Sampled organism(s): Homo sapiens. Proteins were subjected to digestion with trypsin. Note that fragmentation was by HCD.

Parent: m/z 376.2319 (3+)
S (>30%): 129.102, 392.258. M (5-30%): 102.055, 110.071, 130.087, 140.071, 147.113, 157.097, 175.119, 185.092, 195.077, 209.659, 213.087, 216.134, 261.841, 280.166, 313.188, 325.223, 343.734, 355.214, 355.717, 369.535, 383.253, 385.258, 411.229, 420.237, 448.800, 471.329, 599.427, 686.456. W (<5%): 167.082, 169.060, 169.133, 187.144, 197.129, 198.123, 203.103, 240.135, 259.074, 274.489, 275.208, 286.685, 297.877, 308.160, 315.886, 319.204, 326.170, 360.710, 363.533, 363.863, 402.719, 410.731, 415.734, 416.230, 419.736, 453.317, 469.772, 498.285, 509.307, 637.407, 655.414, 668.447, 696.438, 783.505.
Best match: ETLPSKPVKK [0.99]
Modified residues: none
Formula: C51H91N13O15
Monoisotopic mass: 1125.6758 Da
Precursor mass error: -1.7 ppm
Intensity explained: 68%
Species: Homo sapiens
Residues whose order the peaks leave open: E1-T2, P7-V8
Matched peaks: a1 = 102.06 | y1-H2O = 129.10 | y1-NH3 = 130.09 | y1 = 147.11 | int(PS-CO) = 157.10 | int(PS-H2O) = 167.08 | int(PV-CO) = 169.13 | int(PS) = 185.09 | int(PV) = 197.13 | int(SK-H2O) = 198.12 | a2 = 203.10 | b2-H2O = 213.09 | int(SK) = 216.13 | y7^3 = 261.84 | y2 = 275.21 | int(PSK) = 313.19 | int(KPV) = 325.22 | b3-H2O = 326.17 | y6^2 = 343.73 | y7-H2O^2 = 383.25 | y7^2 = 392.26 | y8^2 = 448.80 | y4-H2O = 453.32 | y4 = 471.33 | int(PSKPV) = 509.31 | y5 = 599.43 | int(PSKPVK) = 637.41 | y6-H2O = 668.45 | y6 = 686.46 | y7 = 783.51